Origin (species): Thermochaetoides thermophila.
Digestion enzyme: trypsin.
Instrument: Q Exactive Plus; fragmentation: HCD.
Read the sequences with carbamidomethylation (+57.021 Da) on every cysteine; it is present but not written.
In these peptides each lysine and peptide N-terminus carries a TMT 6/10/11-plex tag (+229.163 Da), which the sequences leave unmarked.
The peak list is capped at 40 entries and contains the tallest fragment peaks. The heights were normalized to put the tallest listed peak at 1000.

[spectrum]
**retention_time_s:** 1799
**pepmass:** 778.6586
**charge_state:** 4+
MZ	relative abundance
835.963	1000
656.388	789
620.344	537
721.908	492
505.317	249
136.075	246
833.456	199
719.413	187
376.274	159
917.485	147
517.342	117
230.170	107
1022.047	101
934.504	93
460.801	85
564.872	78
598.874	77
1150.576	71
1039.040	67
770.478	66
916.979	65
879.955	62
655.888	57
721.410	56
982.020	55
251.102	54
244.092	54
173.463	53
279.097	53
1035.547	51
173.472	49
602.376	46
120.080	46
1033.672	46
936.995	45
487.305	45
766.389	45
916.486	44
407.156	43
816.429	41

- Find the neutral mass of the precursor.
  A neutral mass of 3110.605 Da follows from (m/z − 1.00728) × 4.

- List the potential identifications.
  KVAYLYDMIDYQDTTNVDEK, almost certain

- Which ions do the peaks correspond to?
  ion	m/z
imm. Y	136.08
tag ion	230.17
QD internal	244.09
YD-CO internal	251.10
YD internal	279.10
y1	376.27
DYQ internal	407.16
b4 2+	460.80
y2-H2O	487.31
y2	505.32
b5 2+	517.34
b6 2+	598.87
y3	620.34
b7 2+	656.39
y4	719.41
b8 2+	721.91
y5-NH3	816.43
y5	833.46
b10 2+	835.96
y6-H2O	916.49
y6	934.50
b5	1033.67
y7	1035.55
b13 2+	1039.04
y8	1150.58

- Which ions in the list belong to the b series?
  b4, b5, b6, b7, b8, b10 and b13.